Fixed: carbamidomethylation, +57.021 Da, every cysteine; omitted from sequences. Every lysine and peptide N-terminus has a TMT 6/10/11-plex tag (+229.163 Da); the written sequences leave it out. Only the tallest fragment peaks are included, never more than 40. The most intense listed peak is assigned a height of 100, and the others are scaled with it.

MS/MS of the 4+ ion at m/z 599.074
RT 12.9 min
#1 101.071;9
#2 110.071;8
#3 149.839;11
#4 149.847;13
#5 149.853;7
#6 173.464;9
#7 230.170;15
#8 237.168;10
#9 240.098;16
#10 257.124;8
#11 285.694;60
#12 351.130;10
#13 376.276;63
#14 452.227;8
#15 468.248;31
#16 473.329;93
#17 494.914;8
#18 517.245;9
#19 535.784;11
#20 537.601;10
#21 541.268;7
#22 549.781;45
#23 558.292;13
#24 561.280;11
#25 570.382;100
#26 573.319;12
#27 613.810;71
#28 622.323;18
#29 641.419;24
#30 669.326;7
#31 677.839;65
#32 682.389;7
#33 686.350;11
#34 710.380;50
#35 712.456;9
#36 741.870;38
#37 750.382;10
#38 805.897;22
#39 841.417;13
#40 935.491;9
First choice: QSQHPQYQQQQAAAPPK
Confidence in the match: secure, 99%
Molecular formula: C99[13C]8H167N29[15N]2O31 | Calculated monoisotopic mass: 2392.2653 Da | Explained intensity: 83% | Bond coverage: 13 of 16 | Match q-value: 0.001 | From protein: Pseudouridylate synthase-like protein (CTHT_0004770, G0RXY9) | Residues: 45-61 | Taxon: Chaetomium thermophilum | Measured neutral mass: 2392.267 Da | Residues whose order the peaks leave open: Q1-Q3, P5-Q6
Peak annotations: 101.071 [imm. Q] | 110.071 [imm. H] | 230.170 [whole tag] | 237.168 [y_2 2+] | 257.124 [int. QQ] | 285.694 [y_3 2+] | 376.276 [y_1] | 468.248 [b_6 2+] | 473.329 [y_2] | 517.245 [int. PQYQ] | 541.268 [b_7-NH3 2+] | 549.781 [b_7 2+] | 570.382 [y_3] | 573.319 [b_3] | 613.810 [b_8 2+] | 641.419 [y_4] | 669.326 [b_9-NH3 2+] | 677.839 [b_9 2+] | 682.389 [a_4] | 710.380 [b_4] | 712.456 [y_5] | 741.870 [b_10 2+] | 805.897 [b_11 2+] | 841.417 [b_12 2+] | 935.491 [b_6]

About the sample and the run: Material from Thermochaetoides thermophila was analysed. Proteins were subjected to digestion with trypsin. Instrument used: Q Exactive Plus. Fragmentation used: HCD.